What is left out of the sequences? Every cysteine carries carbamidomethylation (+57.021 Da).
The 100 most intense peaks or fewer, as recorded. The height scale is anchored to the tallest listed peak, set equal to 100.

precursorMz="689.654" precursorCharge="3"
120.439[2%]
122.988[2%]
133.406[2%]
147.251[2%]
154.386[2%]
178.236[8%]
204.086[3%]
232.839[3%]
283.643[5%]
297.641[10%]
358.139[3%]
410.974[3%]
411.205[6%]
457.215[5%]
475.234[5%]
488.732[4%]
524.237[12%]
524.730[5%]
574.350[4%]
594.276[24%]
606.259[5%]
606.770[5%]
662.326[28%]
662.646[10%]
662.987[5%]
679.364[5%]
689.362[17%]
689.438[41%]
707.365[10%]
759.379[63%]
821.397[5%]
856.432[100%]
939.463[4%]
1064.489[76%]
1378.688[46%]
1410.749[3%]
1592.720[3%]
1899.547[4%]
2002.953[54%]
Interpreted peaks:
y7 856.432
b9 1064.489
y6 759.379
y5 662.326
b5 594.276
b9-17^2 524.237
b6 707.365
b5^2 297.641
b7^2 411.205
b8^2 475.234
b7 821.397
b10^2 606.259
a6 679.364
b4 457.215
y8-64 939.463
y13-18 1592.720
Leading candidate: NRGEHINQDM(+15.99)PPPENFR, probability 99%
PTMs: oxidation on M10
Theoretical neutral mass: 2065.9388 Da
Explained intensity: 61%
Measured neutral mass: 2065.940 Da
Order taken from the database: N1-E4, P13-R17

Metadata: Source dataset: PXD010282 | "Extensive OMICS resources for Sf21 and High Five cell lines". Species in the dataset: Spodoptera frugiperda and Trichoplusia ni. Sample conditions: strain: High Five; material: cells; extract: tryptic peptides, high pH reversed-phase prefractionated; method: MaxQuant Andromeda peak list, HCD FTMS. Peptides were produced with trypsin as the protease. Processing: isotope clusters collapsed and converted to charge 1; other peaks left as measured.